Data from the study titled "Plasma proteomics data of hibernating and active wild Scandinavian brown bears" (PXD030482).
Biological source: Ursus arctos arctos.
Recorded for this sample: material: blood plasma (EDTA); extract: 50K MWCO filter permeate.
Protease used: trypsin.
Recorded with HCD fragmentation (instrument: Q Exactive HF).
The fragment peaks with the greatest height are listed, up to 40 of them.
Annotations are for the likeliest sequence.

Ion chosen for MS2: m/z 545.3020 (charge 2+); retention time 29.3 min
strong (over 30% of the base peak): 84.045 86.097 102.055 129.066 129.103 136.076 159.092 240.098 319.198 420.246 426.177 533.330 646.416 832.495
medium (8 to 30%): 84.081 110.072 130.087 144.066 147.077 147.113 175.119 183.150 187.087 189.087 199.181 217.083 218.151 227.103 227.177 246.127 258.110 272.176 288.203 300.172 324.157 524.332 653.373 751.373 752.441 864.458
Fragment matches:
ion	m/z
y1	147.11
y2	218.15
y3	319.20
y4	420.25
y5	533.33
y6	646.42
y7	832.50
b2	258.11
y1-H2O	129.10
y1-NH3	130.09
b2-H2O	240.10
b3-H2O	426.18
a1	102.06
internal LL-CO	199.18
internal LL	227.18
internal WL-CO	272.18
internal WL	300.17
immonium E-H2O	84.05
immonium K-NH3	84.08
immonium L/I	86.10
immonium W	159.09
Call: EQWLLTTAK
Est. probability: 99%
Competing matches: none found
Formula: C50H80N12O15; Calculated monoisotopic mass: 1088.5866 Da; Precursor error: +2.6 ppm; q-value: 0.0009; Neutral mass: 1088.589 Da; Termini: one end was not made by the enzyme; Stretches of unproven order: E1-Q2